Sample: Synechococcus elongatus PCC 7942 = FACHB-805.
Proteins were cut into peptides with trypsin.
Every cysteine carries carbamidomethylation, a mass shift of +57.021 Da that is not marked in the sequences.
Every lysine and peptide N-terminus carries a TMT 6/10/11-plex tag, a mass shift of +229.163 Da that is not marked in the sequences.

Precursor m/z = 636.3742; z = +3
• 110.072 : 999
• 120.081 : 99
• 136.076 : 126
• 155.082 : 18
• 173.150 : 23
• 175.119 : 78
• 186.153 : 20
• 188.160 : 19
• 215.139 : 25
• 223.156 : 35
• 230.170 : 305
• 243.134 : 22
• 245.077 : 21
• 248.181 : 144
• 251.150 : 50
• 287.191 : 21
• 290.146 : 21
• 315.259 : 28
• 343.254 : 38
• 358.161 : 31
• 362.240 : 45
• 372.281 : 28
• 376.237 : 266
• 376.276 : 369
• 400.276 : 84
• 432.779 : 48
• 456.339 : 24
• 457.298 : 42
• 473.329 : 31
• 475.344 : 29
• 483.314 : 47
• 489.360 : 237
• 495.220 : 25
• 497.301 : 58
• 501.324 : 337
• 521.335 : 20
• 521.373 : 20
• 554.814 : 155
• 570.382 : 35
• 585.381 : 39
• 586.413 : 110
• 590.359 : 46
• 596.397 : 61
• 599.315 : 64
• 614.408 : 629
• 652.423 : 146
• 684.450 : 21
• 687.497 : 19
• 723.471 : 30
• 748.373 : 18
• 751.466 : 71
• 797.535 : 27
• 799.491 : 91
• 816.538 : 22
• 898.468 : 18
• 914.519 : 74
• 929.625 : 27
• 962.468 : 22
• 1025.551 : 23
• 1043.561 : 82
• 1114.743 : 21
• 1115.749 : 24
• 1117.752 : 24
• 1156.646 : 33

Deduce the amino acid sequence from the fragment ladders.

The 3+ precursor at m/z 636.3742 corresponds to a neutral mass of 1906.101 Da.

y-ion series, C-terminus onward, starting at 19.018 (water plus a proton):
y1 376.276: +357.258 = K(+229.16)
y2 489.360: +113.084 = L/I
y3 652.423: +163.063 = Y
y4 799.491: +147.068 = F
y5 914.519: +115.028 = D
y6 1043.561: +129.042 = E
y7 1156.646: +113.085 = L/I
From the last y ion up to MH+: 750.46 = an unread stretch

Start at 1.007 (a proton) and follow the b series from the N-terminus:
b1 287.191: +286.184 = G with the terminal +229.16
b2 400.276: +113.085 = L/I
b3 501.324: +101.048 = T
b4 614.408: +113.084 = L/I
b5 751.466: +137.058 = H

The matched peptide reads GLTLHLEDFYLK and has a calculated mass of 1906.097 Da. The steps do not tell L from I, so the letters chosen there are not shown by the ladders.

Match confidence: 99%
Peak assignments: 376.276: y(1), 489.360: y(2), 652.423: y(3), 799.491: y(4), 914.519: y(5), 1043.561: y(6), 1156.646: y(7), 287.191: b(1), 400.276: b(2), 501.324: b(3), 614.408: b(4), 751.466: b(5), 376.237: b(5) 2+, 432.779: b(6) 2+, 497.301: b(7) 2+, 554.814: b(8) 2+, 1025.551: y(6)-H2O, 483.314: b(3)-H2O, 596.397: b(4)-H2O, 372.281: a(2), 473.329: a(3), 586.413: a(4), 723.471: a(5), 215.139: int LT, 223.156: int LH-CO, 243.134: int LE, 245.077: int ED, 251.150: int LH, 358.161: int LED, 495.220: int HLED, 110.072: imm(H), 120.081: imm(F), 136.076: imm(Y), 230.170: tag ion